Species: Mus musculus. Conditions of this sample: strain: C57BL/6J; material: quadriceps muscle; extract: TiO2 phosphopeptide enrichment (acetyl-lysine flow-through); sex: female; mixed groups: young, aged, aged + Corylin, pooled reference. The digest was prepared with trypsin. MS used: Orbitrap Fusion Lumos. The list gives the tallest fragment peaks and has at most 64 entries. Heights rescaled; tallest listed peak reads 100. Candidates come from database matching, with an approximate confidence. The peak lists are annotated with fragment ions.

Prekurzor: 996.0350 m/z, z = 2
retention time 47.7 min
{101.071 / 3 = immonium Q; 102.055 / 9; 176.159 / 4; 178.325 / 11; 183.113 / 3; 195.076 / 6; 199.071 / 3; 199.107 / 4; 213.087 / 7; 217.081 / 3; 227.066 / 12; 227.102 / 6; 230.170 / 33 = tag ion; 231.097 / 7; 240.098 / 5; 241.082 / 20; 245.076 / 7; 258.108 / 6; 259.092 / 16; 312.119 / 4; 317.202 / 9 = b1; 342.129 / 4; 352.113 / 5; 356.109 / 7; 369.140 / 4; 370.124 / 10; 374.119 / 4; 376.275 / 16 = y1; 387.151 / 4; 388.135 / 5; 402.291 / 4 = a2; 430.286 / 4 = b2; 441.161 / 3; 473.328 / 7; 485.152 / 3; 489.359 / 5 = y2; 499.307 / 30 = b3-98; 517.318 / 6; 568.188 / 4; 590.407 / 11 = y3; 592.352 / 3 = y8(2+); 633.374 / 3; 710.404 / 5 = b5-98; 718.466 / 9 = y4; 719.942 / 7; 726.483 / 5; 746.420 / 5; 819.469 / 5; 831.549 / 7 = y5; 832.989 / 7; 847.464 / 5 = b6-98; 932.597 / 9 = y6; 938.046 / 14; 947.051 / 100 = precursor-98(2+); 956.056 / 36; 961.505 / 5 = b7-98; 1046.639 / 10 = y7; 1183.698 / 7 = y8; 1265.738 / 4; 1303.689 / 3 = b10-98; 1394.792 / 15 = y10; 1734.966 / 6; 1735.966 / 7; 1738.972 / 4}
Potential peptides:
#1 (tmt)-SLS(ph)PNHNTLQTLK(tmt) 99%
Modified residues: a TMT 6/10/11-plex tag on the N-terminus, phosphorylation on S3 and a TMT 6/10/11-plex tag on K13
Error: -5.0 ppm
Explained intensity: 49%
Backbone bonds with an ion: 11 of 12
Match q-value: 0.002
Protein's organism: Mus musculus
Observed mass: 1990.055 Da
Order taken from the database: P4-N5